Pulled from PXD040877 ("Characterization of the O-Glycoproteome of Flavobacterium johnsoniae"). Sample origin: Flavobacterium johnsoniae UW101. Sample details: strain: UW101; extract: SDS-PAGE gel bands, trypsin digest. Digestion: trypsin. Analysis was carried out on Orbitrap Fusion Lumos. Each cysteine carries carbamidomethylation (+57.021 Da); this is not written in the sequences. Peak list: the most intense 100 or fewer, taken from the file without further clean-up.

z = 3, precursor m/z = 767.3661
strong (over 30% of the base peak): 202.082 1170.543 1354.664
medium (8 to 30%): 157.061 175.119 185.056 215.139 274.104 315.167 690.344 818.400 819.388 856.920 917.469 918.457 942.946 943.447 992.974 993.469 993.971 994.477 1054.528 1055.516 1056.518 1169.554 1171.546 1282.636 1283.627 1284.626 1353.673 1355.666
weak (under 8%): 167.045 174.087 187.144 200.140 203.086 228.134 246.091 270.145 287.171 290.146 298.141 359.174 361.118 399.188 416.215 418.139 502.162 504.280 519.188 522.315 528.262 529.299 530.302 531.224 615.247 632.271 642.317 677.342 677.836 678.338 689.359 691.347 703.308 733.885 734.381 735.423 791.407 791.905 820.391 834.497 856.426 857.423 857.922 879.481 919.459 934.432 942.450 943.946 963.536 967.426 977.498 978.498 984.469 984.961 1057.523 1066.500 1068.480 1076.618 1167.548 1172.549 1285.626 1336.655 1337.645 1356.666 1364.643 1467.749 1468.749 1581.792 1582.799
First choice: SNITGDMNIAIDHVEGELTN(+0.98)R 0.99
Molecular formula: C94H154N28O37S; Monoisotopic mass: 2299.0750 Da; Error: +0.6 ppm; Cleavages seen: 16 of 20; Source protein: T9SS type A sorting domain-containing protein (Fjoh_3108, A5FF99); Taxon: Flavobacterium johnsoniae; Observed mass: 2299.076 Da
Peak assignments:
* 175.12 = y1
* 290.15 = y2
* 504.28 = y4
* 690.34 = y6
* 819.39 = y7
* 918.46 = y8
* 1055.52 = y9
* 528.26 = y9²⁺
* 1170.54 = y10
* 1283.63 = y11
* 642.32 = y11²⁺
* 1354.66 = y12
* 677.84 = y12²⁺
* 1467.75 = y13
* 734.38 = y13²⁺
* 1581.79 = y14
* 791.41 = y14²⁺
* 856.92 = y15²⁺
* 942.95 = y17²⁺
* 993.47 = y18²⁺
* 202.08 = b2
* 315.17 = b3
* 416.22 = b4
* 1336.66 = y12-H2O
* 934.43 = y17-NH3²⁺
* 984.47 = y18-H2O²⁺
* 984.96 = y18-NH3²⁺
* 185.06 = b2-NH3
* 298.14 = b3-NH3
* 399.19 = b4-NH3
* 1364.64 = b13-H2O
* 174.09 = a2
* 287.17 = a3
* 187.14 = int IT-CO
* 200.14 = int NI-CO
* 215.14 = int IT
* 228.13 = int NI
* 246.09 = int MN
* 274.10 = int TGD
* 359.17 = int MNI
* 361.12 = int DMN
* 418.14 = int GDMN
* 203.09 = b2 M+1
* 678.34 = y12²⁺ M+1
* 691.35 = y6 M+1
* 791.91 = y14²⁺ M+1
* 820.39 = y7 M+1
* 857.42 = y15²⁺ M+1
* 857.92 = y15²⁺ M+2
* 919.46 = y8 M+1
* 943.45 = y17²⁺ M+1
* 943.95 = y17²⁺ M+2
* 993.97 = y18²⁺ M+1
* 994.48 = y18²⁺ M+2
* 1056.52 = y9 M+1
* 1057.52 = y9 M+2
* 1171.55 = y10 M+1
* 1172.55 = y10 M+2
* 1284.63 = y11 M+1
* 1285.63 = y11 M+2
* 1355.67 = y12 M+1
* 1356.67 = y12 M+2
* 1468.75 = y13 M+1
* 1582.80 = y14 M+1